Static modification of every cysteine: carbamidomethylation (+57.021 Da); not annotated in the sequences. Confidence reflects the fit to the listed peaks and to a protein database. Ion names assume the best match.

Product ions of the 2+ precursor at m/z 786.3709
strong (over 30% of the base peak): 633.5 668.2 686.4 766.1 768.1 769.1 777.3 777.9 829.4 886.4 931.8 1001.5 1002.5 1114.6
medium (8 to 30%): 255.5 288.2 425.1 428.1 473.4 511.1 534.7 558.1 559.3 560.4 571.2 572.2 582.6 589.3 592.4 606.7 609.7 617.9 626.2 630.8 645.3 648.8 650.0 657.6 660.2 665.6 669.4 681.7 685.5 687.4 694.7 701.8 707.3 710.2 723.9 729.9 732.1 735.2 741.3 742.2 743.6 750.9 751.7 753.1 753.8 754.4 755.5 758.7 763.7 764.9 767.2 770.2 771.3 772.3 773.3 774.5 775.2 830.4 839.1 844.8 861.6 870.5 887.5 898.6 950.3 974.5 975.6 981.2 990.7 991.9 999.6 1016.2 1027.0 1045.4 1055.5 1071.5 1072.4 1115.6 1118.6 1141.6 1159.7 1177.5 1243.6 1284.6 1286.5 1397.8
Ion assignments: y5+ 645.3, y7+ 829.4, y8+ 886.4, y9+ 1001.5, y10+ 1114.6, y11+ 1243.6, y13++ 729.9, b6+ 686.4, b11+ 1177.5, p-H2O++ 777.3, b6+ isotope 687.4, y7+ isotope 830.4, y8+ isotope 887.5, y9+ isotope 1002.5, y10+ isotope 1115.6
Matches:
1. LSQELDGPSSYGYR (almost certain)
Mods: none | Molecular formula: C68H102N18O25 | Calculated monoisotopic mass: 1570.7264 Da | Error: +0.6 ppm | Explained intensity: 27% | Source protein: FAD dependent oxidoreductase domain-containing protein (KP509_35G030000, A0A8T2QG66) | Protein positions: 109-122 | Protein's organism: Ceratopteris richardii | Measured neutral mass: 1570.727 Da | Residues whose order the peaks leave open: S2-Q3, P8-S9, S10-Y11, G12-R14

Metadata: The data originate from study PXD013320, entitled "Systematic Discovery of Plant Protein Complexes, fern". The sample originates from Ceratopteris richardii. Sample conditions: run type: fraction series; material: frond extract; extract: native extract, size exclusion chromatography. The proteins underwent trypsin digestion. Measurements were performed with Orbitrap Fusion as the instrument. The fragment scans are low resolution (about ±0.5 m/z).